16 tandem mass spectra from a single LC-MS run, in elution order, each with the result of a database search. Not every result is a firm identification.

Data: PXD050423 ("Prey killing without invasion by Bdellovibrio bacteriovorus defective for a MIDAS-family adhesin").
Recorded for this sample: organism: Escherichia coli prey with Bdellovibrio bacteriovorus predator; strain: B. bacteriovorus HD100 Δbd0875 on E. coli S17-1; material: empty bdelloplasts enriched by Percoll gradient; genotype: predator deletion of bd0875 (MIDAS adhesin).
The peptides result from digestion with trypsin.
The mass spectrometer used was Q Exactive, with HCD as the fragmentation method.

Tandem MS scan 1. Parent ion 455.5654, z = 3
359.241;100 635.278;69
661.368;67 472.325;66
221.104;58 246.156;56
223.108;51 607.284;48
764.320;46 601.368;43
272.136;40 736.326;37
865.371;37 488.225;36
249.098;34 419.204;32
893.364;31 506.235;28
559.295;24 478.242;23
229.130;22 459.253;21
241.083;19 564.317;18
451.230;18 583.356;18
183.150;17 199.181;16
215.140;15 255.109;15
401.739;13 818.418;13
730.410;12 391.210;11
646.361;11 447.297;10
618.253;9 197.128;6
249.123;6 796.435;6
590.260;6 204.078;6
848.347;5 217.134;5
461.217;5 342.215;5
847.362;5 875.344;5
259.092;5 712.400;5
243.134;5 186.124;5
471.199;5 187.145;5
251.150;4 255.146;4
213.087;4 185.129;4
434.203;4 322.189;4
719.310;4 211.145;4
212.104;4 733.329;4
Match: RDFSEEEIIAR
Est. probability: 99%
PTMs: none | Residues whose order the peaks leave open: R1-D2, A10-R11
Ion assignments: 185.129 is int IA, 215.140 is int EI-CO, 229.130 is y(2)-NH3+, 241.083 is int EE-H2O, 243.134 is int EI, 246.156 is y(2)+, 255.109 is b(2)-NH3+, 259.092 is int EE, 272.136 is b(2)+, 342.215 is y(3)-NH3+, 359.241 is y(3)+, 391.210 is a(3)+, 419.204 is b(3)+, 472.325 is y(4)+, 478.242 is a(4)+, 488.225 is b(4)-H2O+, 506.235 is b(4)+, 583.356 is y(5)-H2O+, 601.368 is y(5)+, 607.284 is a(5)+, 618.253 is b(5)-NH3+, 635.278 is b(5)+, 712.400 is y(6)-H2O+, 730.410 is y(6)+, 736.326 is a(6)+, 764.320 is b(6)+, 865.371 is a(7)+, 893.364 is b(7)+

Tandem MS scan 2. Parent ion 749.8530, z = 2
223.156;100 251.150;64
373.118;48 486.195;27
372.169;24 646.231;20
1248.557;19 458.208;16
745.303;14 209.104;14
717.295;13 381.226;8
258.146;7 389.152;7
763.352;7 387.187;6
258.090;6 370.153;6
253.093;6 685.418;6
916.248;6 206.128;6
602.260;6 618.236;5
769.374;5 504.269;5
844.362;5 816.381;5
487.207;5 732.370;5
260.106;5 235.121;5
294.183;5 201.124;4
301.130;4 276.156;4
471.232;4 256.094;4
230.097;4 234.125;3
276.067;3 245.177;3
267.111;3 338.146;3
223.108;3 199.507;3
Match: HLPC(cam)DIC(cam)VVEEK
Est. probability: 90%
PTMs: carbamidomethylation on C4 and carbamidomethylation on C7 | Residues whose order the peaks leave open: H1-L2, P3-I6, C7-V8, V9-E10, E11-K12
Ion assignments: 223.156 is a(2)+, 230.097 is int PC(cam)-CO, 251.150 is b(2)+, 258.090 is int PC(cam), 258.146 is y(2)-H2O+, 260.106 is int C(cam)V, 276.067 is int C(cam)D, 276.156 is y(2)+, 373.118 is int PC(cam)D, 387.187 is y(3)-H2O+, 389.152 is int C(cam)DI, 504.269 is y(4)+, 646.231 is int PC(cam)DIC(cam), 745.303 is int PC(cam)DIC(cam)V, 763.352 is y(6)+, 1248.557 is y(10)+

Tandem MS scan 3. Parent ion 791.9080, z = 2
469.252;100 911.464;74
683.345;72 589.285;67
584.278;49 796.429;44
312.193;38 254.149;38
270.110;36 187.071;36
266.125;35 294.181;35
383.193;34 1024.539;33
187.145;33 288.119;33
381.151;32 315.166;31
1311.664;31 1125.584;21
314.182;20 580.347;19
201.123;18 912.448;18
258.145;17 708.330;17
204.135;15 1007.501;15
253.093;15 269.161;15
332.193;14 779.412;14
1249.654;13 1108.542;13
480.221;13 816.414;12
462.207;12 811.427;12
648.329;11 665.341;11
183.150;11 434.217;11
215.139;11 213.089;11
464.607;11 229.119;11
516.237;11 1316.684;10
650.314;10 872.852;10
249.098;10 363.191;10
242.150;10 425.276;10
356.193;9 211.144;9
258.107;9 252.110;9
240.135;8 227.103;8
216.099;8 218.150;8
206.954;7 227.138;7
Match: ASLGETIDIVDHQGK
Est. probability: 99%
PTMs: none | Residues whose order the peaks leave open: A1-L3, G4-E5, G14-K15
Ion assignments: 187.071 is int GE, 187.145 is int TI-CO, 201.123 is int SL, 204.135 is y(2)+, 215.139 is int TI, 229.119 is int ID, 240.135 is int SLG-H2O, 253.093 is int DH, 254.149 is b(3)-H2O+, 258.145 is int SLG, 266.125 is int HQ, 270.110 is int GET-H2O, 288.119 is int GET, 314.182 is y(3)-H2O+, 315.166 is y(3)-NH3+, 332.193 is y(3)+, 381.151 is int DHQ, 469.252 is y(4)+, 480.221 is int VDHQ, 584.278 is y(5)+, 665.341 is y(6)-H2O+, 683.345 is y(6)+, 779.412 is y(7)-NH3+, 796.429 is y(7)+, 911.464 is y(8)+, 1007.501 is y(9)-NH3+, 1024.539 is y(9)+, 1125.584 is y(10)+, 1311.664 is y(12)+

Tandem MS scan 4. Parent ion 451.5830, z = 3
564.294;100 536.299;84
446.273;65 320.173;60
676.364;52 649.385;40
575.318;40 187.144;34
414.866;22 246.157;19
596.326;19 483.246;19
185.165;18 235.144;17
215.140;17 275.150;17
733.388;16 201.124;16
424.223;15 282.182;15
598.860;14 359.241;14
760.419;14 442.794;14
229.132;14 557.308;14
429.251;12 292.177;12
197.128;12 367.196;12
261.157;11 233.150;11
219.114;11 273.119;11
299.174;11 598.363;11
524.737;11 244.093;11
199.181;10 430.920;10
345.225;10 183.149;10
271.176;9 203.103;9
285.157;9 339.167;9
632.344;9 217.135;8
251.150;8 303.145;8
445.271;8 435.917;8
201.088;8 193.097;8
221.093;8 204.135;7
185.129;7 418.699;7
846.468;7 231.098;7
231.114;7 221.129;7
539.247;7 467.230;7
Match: RYPFLTESLAR
Est. probability: 99%
PTMs: none | Residues whose order the peaks leave open: R1-Y2, P3-F4, A10-R11
Ion assignments: 229.132 is y(2)-NH3+, 246.157 is y(2)+, 292.177 is a(2)+, 303.145 is b(2)-NH3+, 320.173 is b(2)+, 359.241 is y(3)+, 429.251 is y(4)-NH3+, 446.273 is y(4)+, 536.299 is a(4)+, 557.308 is y(5)-H2O+, 564.294 is b(4)+, 575.318 is y(5)+, 676.364 is y(6)+, 760.419 is b(6)-H2O+

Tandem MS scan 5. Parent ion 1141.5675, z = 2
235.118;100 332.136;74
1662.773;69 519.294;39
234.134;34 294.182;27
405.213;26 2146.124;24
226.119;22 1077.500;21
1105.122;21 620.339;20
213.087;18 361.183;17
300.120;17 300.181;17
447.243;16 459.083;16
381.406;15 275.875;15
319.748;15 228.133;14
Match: HPDMLTSVRPNGLEDTPQFK
Est. probability: 60%
Ion assignments: 213.087 is int PD, 226.119 is int PQ, 235.118 is b(2)+, 294.182 is y(2)+, 332.136 is b(3)-H2O+, 405.213 is y(3)-NH3+, 519.294 is y(4)+, 620.339 is y(5)+, 1662.773 is b(15)+

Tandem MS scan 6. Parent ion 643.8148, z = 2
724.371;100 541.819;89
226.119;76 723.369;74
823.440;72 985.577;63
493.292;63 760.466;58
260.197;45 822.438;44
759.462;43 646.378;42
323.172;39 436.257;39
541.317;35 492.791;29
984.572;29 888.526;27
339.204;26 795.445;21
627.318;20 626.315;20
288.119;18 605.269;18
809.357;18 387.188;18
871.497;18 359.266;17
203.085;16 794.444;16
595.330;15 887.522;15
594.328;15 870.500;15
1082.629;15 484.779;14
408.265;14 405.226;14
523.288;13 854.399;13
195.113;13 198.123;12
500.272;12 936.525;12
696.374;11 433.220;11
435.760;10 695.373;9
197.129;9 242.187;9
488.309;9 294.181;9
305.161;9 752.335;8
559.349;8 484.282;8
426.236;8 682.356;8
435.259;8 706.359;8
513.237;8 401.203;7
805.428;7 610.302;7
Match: (pyro)-QLAHGDFGPSFK
Est. probability: 90%
PTMs: cyclisation to pyroglutamate on the N-terminus | Residues whose order the peaks leave open: Q1-H4, G5-D6, P9-S10, F11-K12
Ion assignments: 197.129 is a(2)+, 294.181 is y(2)+, 405.226 is a(4)+, 433.220 is b(4)+, 605.269 is b(6)+, 682.356 is y(6)+, 752.335 is b(7)+, 809.357 is b(8)+, 854.399 is y(8)+
Likely interfering peptide: MAPPQISAEVLK (2+, m/z 642.36): 203.085 is b(2)+, 260.197 is y(2)+, 359.266 is y(3)+, 488.309 is y(4)+, 559.349 is y(5)+, 646.378 is y(6)+, 759.462 is y(7)+, 887.522 is y(8)+, 984.572 is y(9)+

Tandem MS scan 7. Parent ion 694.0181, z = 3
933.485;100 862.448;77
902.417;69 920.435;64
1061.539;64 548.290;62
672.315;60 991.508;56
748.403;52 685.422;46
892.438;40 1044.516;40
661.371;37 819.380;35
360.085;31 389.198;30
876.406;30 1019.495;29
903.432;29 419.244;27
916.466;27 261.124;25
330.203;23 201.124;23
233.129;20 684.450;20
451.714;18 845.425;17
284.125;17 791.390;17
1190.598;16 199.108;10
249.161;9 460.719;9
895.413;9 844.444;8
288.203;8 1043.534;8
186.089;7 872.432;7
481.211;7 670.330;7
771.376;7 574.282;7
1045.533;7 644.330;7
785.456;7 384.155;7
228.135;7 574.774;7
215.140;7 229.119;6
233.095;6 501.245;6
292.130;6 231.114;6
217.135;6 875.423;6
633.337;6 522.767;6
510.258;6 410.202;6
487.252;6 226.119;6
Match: MTRPGEFTVQANSIEMIR
Est. probability: 99%
PTMs: none | Residues whose order the peaks leave open: M1-T2, P4-E6, I17-R18
Ion assignments: 186.089 is int AN, 201.124 is int TV, 228.135 is int VQ, 233.095 is b(2)+, 284.125 is int PGE, 288.203 is y(2)+, 389.198 is b(3)+, 410.202 is b(7)++, 419.244 is y(3)+, 451.714 is b(8)-H2O++, 460.719 is b(8)++, 501.245 is b(9)-H2O++, 510.258 is b(9)++, 522.767 is y(9)-NH3++, 548.290 is y(4)+, 574.282 is b(10)++, 661.371 is y(5)+, 672.315 is b(6)+, 748.403 is y(6)+, 791.390 is a(7)+, 819.380 is b(7)+, 844.444 is y(7)-H2O+, 845.425 is y(7)-NH3+, 862.448 is y(7)+, 892.438 is a(8)+, 902.417 is b(8)-H2O+, 916.466 is y(8)-NH3+, 920.435 is b(8)+, 933.485 is y(8)+, 991.508 is a(9)+, 1019.495 is b(9)+, 1043.534 is y(9)-H2O+, 1044.516 is y(9)-NH3+, 1061.539 is y(9)+

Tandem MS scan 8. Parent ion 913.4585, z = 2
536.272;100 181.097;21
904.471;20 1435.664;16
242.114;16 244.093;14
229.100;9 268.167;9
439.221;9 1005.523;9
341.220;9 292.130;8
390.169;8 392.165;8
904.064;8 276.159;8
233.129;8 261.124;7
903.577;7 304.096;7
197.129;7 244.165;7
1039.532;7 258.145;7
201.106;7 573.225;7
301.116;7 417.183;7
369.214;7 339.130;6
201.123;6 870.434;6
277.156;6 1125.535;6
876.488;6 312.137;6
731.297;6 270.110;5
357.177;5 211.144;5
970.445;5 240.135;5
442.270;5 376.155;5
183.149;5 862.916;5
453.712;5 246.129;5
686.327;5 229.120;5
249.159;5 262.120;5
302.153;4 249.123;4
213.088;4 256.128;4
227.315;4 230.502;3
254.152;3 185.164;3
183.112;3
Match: YQDGMLITPTGIPYEK
Est. probability: 90%
PTMs: none | Residues whose order the peaks leave open: Y1-Q2, D3-I7, P9-I12, E15-K16
Ion assignments: 256.128 is int PTG, 258.145 is y(2)-H2O+, 268.167 is int GIP, 276.159 is y(2)+, 292.130 is b(2)+, 301.116 is int QDG, 302.153 is int GML, 304.096 is int DGM, 357.177 is int TPTG, 369.214 is int PTGI, 390.169 is int PYE, 417.183 is int DGML, 439.221 is y(3)+, 536.272 is y(4)+, 904.471 is y(8)+, 1005.523 is y(9)+

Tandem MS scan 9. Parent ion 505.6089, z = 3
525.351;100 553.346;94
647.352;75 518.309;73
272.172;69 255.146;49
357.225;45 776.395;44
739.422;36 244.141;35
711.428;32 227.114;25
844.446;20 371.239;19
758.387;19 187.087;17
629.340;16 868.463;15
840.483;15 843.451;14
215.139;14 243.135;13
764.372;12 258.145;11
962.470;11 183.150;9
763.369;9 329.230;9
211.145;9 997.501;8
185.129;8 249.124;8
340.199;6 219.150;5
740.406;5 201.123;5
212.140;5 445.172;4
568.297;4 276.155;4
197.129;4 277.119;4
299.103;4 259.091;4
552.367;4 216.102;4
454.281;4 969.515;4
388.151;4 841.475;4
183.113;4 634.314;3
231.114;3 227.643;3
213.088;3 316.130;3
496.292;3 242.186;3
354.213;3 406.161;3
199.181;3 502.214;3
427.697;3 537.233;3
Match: SRIPVWEEFVPR
Est. probability: 99%
PTMs: none | Residues whose order the peaks leave open: S1-R2, P11-R12
Ion assignments: 183.150 is int IP-CO, 197.129 is int PV, 211.145 is int IP, 227.114 is b(2)-NH3+, 227.643 is b(4)++, 244.141 is b(2)+, 249.124 is int EF-CO, 255.146 is y(2)-NH3+, 259.091 is int EE, 272.172 is y(2)+, 277.119 is int EF, 316.130 is int WE, 329.230 is a(3)+, 340.199 is b(3)-NH3+, 354.213 is y(3)-NH3+, 357.225 is b(3)+, 371.239 is y(3)+, 388.151 is int EEF-H2O, 406.161 is int EEF, 445.172 is int WEE, 454.281 is b(4)+, 496.292 is int IPVW, 518.309 is y(4)+, 525.351 is a(5)+, 553.346 is b(5)+, 629.340 is y(5)-H2O+, 647.352 is y(5)+, 711.428 is a(6)+, 739.422 is b(6)+, 758.387 is y(6)-H2O+, 776.395 is y(6)+, 868.463 is b(7)+, 962.470 is y(7)+, 969.515 is a(8)+, 997.501 is b(8)+

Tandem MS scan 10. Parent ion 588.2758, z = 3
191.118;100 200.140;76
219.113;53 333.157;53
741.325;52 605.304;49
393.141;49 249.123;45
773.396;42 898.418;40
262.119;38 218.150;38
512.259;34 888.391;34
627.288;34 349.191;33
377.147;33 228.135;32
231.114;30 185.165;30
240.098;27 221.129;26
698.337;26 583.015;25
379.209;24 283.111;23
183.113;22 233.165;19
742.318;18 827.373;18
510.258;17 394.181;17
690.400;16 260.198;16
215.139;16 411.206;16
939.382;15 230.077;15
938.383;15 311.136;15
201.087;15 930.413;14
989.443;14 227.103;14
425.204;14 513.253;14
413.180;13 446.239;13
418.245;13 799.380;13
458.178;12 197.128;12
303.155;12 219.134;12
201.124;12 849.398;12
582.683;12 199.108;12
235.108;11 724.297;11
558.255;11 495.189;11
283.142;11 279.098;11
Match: AFNIEQATFNDYMAK
Est. probability: 99%
PTMs: none | Residues whose order the peaks leave open: A1-F2, E5-A7, A14-K15
Ion assignments: 191.118 is a(2)+, 200.140 is y(2)-H2O+, 201.124 is y(2)-NH3+, 218.150 is y(2)+, 219.113 is b(2)+, 333.157 is b(3)+, 349.191 is y(3)+, 377.147 is int FND, 393.141 is int NDY, 418.245 is a(4)+, 446.239 is b(4)+, 512.259 is y(4)+, 558.255 is b(5)-NH3+, 627.288 is y(5)+, 724.297 is y(6)-NH3+, 741.325 is y(6)+, 888.391 is y(7)+, 989.443 is y(8)+

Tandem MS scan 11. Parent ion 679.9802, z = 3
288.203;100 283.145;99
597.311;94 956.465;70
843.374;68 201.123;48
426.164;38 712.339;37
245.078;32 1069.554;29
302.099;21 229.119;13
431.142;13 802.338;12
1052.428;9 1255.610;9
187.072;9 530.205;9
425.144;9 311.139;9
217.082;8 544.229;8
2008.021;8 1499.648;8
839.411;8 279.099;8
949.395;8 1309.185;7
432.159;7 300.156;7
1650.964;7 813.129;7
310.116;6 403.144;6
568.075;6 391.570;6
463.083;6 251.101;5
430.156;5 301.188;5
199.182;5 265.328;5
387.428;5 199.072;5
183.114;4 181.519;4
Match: FYDIDEGEILMDGHDLR
Est. probability: 99%
PTMs: none | Residues whose order the peaks leave open: F1-Y2, I4-E6, G7-E8, G13-D15, L16-R17
Ion assignments: 187.072 is int EG, 201.123 is int DI-CO, 217.082 is int DE-CO, 229.119 is int DI, 245.078 is int DE, 251.101 is int YD-CO, 279.099 is int YD, 283.145 is a(2)+, 288.203 is y(2)+, 300.156 is int GEI, 302.099 is int DEG, 310.116 is int DGH, 311.139 is b(2)+, 425.144 is int DGHD, 426.164 is b(3)+, 431.142 is int DEGE, 597.311 is y(5)+, 712.339 is y(6)+, 843.374 is y(7)+, 956.465 is y(8)+, 1069.554 is y(9)+, 1255.610 is y(11)+

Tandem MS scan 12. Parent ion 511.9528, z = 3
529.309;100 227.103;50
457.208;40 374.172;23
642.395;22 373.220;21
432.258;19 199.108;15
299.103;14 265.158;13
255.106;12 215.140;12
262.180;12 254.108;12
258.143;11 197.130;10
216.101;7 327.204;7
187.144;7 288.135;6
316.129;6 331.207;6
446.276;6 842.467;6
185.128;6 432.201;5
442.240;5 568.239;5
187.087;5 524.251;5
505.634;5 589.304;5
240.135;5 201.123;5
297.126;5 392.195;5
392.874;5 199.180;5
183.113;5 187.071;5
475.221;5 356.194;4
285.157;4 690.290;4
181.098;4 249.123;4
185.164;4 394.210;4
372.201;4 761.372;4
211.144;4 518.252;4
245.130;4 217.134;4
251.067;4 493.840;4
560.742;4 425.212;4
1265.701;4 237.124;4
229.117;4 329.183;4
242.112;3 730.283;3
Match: LASGLYTWLPTGVR
Est. probability: 90%
PTMs: none | Residues whose order the peaks leave open: L1-A2, S3-G4, L5-W8, G12-R14
Ion assignments: 185.128 is b(2)+, 240.135 is int SGL-H2O, 258.143 is int SGL, 265.158 is y(5)++, 329.183 is b(4)+, 331.207 is y(3)+, 432.258 is y(4)+, 529.309 is y(5)+, 642.395 is y(6)+

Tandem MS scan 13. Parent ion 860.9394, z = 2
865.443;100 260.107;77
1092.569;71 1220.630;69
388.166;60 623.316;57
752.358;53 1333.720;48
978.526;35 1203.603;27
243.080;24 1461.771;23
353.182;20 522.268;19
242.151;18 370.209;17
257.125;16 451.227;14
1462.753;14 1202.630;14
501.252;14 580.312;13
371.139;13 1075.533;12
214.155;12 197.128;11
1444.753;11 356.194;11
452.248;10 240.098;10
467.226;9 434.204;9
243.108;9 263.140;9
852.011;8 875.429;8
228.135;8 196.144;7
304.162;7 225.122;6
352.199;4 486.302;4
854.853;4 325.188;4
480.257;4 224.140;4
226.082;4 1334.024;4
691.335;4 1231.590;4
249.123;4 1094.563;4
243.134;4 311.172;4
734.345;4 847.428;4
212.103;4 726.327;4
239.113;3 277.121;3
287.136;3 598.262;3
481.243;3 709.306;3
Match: MQQLQNIIETAFER
Est. probability: 99%
PTMs: none | Residues whose order the peaks leave open: M1-Q2, E13-R14
Ion assignments: 214.155 is int QL-CO, 225.122 is int IE-H2O, 228.135 is int NI, 242.151 is int QL, 243.080 is b(2)-NH3+, 243.108 is int QN, 243.134 is int IE, 249.123 is int FE-CO, 257.125 is int QQ, 260.107 is b(2)+, 277.121 is int FE, 287.136 is y(2)-NH3+, 304.162 is y(2)+, 356.194 is int LQN, 370.209 is int QQL, 371.139 is b(3)-NH3+, 388.166 is b(3)+, 434.204 is y(3)-NH3+, 451.227 is y(3)+, 501.252 is b(4)+, 522.268 is y(4)+, 623.316 is y(5)+, 726.327 is b(6)-NH3+, 734.345 is y(6)-H2O+, 752.358 is y(6)+, 847.428 is y(7)-H2O+, 865.443 is y(7)+, 978.526 is y(8)+, 1092.569 is y(9)+, 1203.603 is y(10)-NH3+, 1220.630 is y(10)+, 1333.720 is y(11)+, 1444.753 is y(12)-NH3+, 1461.771 is y(12)+

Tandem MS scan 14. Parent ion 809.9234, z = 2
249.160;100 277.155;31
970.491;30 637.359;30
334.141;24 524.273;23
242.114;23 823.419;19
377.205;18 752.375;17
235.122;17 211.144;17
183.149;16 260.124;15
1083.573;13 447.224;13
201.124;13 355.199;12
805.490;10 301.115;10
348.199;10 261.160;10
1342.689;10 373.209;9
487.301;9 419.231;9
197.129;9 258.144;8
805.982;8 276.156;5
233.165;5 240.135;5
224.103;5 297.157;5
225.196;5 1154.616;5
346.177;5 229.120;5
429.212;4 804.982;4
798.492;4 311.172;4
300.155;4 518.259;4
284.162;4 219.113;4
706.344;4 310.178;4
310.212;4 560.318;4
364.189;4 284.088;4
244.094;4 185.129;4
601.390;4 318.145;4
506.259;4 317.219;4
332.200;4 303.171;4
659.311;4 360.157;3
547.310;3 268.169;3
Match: YLSTALFADLFTEK
Est. probability: 99%
PTMs: none | Residues whose order the peaks leave open: Y1-L2, A8-D9, E13-K14
Ion assignments: 185.129 is int AL, 201.124 is int LS, 219.113 is int FA, 229.120 is int DL, 233.165 is int LF-CO, 242.114 is int STA-H2O, 249.160 is a(2)+, 258.144 is y(2)-H2O+, 260.124 is int STA, 261.160 is int LF, 276.156 is y(2)+, 277.155 is b(2)+, 300.155 is int ADL, 332.200 is int ALF, 334.141 is int FAD, 346.177 is b(3)-H2O+, 364.189 is b(3)+, 373.209 is int LSTA, 377.205 is y(3)+, 447.224 is b(4)-H2O+, 506.259 is y(4)-H2O+, 518.259 is b(5)-H2O+, 524.273 is y(4)+, 637.359 is y(5)+, 823.419 is y(7)+, 970.491 is y(8)+, 1083.573 is y(9)+, 1154.616 is y(10)+, 1342.689 is y(12)+

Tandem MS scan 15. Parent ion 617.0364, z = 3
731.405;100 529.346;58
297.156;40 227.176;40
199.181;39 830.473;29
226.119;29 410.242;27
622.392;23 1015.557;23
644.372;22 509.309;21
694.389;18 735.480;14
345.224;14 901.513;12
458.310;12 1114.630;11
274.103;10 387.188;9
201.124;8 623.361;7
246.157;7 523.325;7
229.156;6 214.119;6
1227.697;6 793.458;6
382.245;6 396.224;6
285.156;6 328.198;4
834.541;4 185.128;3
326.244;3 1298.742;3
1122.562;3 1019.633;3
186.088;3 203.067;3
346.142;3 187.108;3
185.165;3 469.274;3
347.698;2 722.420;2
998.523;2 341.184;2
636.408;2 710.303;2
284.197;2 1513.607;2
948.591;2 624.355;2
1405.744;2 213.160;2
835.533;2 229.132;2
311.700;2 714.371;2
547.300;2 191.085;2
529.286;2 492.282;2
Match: IIVPQALVNAVSDALVAR
Est. probability: 99%
PTMs: none | Residues whose order the peaks leave open: P4-Q5, A17-R18
Ion assignments: 185.128 is int AL, 185.165 is int IV-CO, 186.088 is int NA, 187.108 is int VS, 199.181 is a(2)+, 203.067 is int SD, 213.160 is int IV, 214.119 is int VN, 226.119 is int PQ, 227.176 is b(2)+, 229.132 is y(2)-NH3+, 246.157 is y(2)+, 274.103 is int SDA, 284.197 is int ALV, 285.156 is int VNA, 297.156 is int PQA, 326.244 is b(3)+, 328.198 is y(3)-NH3+, 345.224 is y(3)+, 387.188 is int SDAL, 396.224 is int VPQA, 410.242 is int PQAL, 458.310 is y(4)+, 509.309 is int PQALV, 529.346 is y(5)+, 622.392 is b(6)+, 644.372 is y(6)+, 714.371 is y(7)-NH3+, 731.405 is y(7)+, 735.480 is b(7)+, 830.473 is y(8)+, 834.541 is b(8)+, 901.513 is y(9)+, 948.591 is b(9)+, 998.523 is y(10)-NH3+, 1015.557 is y(10)+, 1019.633 is b(10)+, 1114.630 is y(11)+, 1227.697 is y(12)+, 1298.742 is y(13)+

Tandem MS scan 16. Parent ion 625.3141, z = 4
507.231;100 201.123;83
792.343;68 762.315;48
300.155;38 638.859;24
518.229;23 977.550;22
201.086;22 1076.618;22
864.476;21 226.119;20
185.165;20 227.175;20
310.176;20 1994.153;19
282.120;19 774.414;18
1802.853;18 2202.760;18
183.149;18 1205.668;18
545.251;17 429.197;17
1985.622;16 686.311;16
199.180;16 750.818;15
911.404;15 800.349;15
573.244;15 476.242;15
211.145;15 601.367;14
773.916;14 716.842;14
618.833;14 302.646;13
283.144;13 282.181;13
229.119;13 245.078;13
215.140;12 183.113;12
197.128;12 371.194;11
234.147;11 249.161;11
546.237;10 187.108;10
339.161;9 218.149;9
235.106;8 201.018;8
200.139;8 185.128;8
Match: SGHPGAPMGMADIAEVLWRDFLK
Est. probability: 90%
PTMs: none | Residues whose order the peaks leave open: S1-H3, P4-A6, M8-G9, M10-I13, W18-K23
Ion assignments: 226.119 is int PGA, 282.120 is b(3)+, 300.155 is int ADI, 302.646 is b(7)++, 371.194 is int ADIA, 429.197 is int DIAE, 507.231 is b(6)+, 638.859 is y(10)++, 792.343 is b(9)+, 864.476 is y(6)+, 977.550 is y(7)+, 1076.618 is y(8)+, 1205.668 is y(9)+, 1802.853 is b(18)-H2O+